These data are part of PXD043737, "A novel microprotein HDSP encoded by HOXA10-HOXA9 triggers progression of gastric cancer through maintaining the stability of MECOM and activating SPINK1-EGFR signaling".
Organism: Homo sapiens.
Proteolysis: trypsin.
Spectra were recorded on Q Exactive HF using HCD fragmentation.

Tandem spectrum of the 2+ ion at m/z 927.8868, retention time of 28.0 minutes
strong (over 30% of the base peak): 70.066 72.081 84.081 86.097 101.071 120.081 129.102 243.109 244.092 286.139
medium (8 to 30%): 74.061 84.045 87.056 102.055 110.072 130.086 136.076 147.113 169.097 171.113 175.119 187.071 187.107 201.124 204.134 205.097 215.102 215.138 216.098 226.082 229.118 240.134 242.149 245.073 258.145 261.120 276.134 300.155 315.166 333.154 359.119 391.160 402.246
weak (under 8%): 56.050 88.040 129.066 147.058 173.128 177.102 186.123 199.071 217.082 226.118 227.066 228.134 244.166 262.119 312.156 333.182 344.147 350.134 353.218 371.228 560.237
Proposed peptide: VDENFDC[Propionamide]VEADDVEGK
Estimated confidence: probable, 90%
Modified residues: propionamide on C7
Calculated monoisotopic mass: 1853.7625 Da
Share of listed intensity explained: 41%
Bonds covered: 5 of 15
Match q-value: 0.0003
Source protein: Histone acetyltransferase type B catalytic subunit (HAT1, O14929)
Protein positions: 95-110
Protein's organism: Homo sapiens
Neutral mass: 1853.759 Da
Residues the ladder does not order: V1-D2, N4-V13
What each peak is: 147.113 (y1); 204.134 (y2); 333.182 (y3); 215.102 (b2); 344.147 (b3); 129.102 (y1-H2O); 130.086 (y1-NH3); 186.123 (y2-H2O); 315.166 (y3-H2O); 187.107 (a2); 286.139 (int(VEG)); 300.155 (int(VEA)); 359.119 (int(DEN)); 391.160 (int(ENF)); 72.081 (immonium V); 84.045 (immonium E-H2O); 84.081 (immonium K-NH3); 87.056 (immonium N); 88.040 (immonium D); 102.055 (immonium E); 120.081 (immonium F)